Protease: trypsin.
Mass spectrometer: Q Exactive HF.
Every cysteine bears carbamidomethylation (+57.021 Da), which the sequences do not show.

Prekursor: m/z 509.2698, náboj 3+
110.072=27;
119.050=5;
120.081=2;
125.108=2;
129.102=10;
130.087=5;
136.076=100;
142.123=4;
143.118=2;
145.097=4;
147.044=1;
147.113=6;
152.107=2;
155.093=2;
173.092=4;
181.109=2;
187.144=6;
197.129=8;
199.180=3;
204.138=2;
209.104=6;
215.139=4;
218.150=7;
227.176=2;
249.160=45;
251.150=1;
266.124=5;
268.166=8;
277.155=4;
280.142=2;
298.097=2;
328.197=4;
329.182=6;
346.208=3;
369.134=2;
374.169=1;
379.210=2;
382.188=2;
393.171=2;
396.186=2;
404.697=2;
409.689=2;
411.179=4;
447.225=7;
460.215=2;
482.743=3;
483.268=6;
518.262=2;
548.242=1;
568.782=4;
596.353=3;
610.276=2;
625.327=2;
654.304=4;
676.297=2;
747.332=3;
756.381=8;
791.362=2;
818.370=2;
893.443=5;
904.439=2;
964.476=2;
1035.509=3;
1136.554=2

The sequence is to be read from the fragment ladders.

Since the precursor at m/z 509.2698 has charge 3+, its neutral mass is 1524.788 Da.

Here is the y series, read from the C-terminus and starting from water plus a proton (19.018):
y1 147.113: +128.095 = K
y2 218.150: +71.037 = A
y3 346.208: +128.058 = Q
y4 483.268: +137.060 = H
y5 596.353: +113.085 = L/I
y6 756.381: +160.028 = C(+57.02)
y7 893.443: +137.062 = H
y8 964.476: +71.033 = A
y9 1035.509: +71.033 = A
y10 1136.554: +101.045 = T
Gap from the last y ion to MH+: 389.24 = a gap, not read here

What the steps support is {389.24}TAAHCLHQAK; they leave the rest open. Each L may be isoleucine.

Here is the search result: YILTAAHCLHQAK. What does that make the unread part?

Gap 389.24 -> YIL (389.231)
The whole peptide comes to 1524.787 Da, against 1524.788 measured.

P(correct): 0.99
Peak assignments: 147.113 is y1, 218.150 is y2, 346.208 is y3, 483.268 is y4, 596.353 is y5, 756.381 is y6, 893.443 is y7, 447.225 is y7²⁺, 964.476 is y8, 482.743 is y8²⁺, 1035.509 is y9, 518.262 is y9²⁺, 1136.554 is y10, 568.782 is y10²⁺, 625.327 is y11²⁺, 277.155 is b2, 129.102 is y1-H2O, 130.087 is y1-NH3, 328.197 is y3-H2O, 329.182 is y3-NH3, 249.160 is a2, 145.097 is int. TA-CO, 173.092 is int. TA, 181.109 is int. AH-CO, 187.144 is int. LT-CO, 197.129 is int. LT-H2O, 199.180 is int. IL-CO, 209.104 is int. AH, 215.139 is int. LT, 227.176 is int. IL, 251.150 is int. LH, 266.124 is int. HQ, 280.142 is int. AAH, 298.097 is int. HC, 369.134 is int. AHC, 379.210 is int. LHQ, 411.179 is int. HCL, 548.242 is int. HCLH, 110.072 is Imm-H, 136.076 is Imm-Y